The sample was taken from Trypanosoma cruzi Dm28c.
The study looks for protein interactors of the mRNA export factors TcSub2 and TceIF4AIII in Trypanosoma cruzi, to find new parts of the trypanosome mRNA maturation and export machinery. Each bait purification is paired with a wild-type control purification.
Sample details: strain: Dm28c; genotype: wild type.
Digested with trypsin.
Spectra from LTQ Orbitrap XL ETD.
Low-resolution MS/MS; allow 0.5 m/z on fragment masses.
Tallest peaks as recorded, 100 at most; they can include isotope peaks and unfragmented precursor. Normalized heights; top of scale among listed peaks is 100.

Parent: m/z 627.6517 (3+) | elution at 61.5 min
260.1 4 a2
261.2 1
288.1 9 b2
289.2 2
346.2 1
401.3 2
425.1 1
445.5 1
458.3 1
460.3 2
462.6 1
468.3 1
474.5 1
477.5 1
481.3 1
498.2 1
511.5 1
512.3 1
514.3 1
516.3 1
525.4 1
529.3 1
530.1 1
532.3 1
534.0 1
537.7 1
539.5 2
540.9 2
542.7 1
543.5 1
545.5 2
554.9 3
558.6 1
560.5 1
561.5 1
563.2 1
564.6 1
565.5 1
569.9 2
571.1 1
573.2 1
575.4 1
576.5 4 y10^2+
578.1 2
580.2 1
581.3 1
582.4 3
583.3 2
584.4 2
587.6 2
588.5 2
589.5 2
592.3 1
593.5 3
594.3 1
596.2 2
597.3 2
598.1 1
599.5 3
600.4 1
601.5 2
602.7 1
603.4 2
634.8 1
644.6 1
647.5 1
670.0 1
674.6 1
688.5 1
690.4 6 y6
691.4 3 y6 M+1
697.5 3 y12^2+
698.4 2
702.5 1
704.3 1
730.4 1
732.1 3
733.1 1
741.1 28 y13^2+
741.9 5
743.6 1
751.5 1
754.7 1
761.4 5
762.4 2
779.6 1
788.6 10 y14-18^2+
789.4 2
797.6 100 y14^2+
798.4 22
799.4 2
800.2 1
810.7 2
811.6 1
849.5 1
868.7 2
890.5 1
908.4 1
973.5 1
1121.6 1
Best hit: TWLSEIDKFASENVNK (99%)
Chemical formula: C84H129N21O28
Theoretical neutral mass: 1879.9316 Da
Error: +0.9 ppm
Share of listed intensity explained: 51%
Backbone bonds with an ion: 5 of 15
Precursor neutral mass: 1879.933 Da
Residues the ladder does not order: T1-W2, E5-I6, D7-A10, S11-K16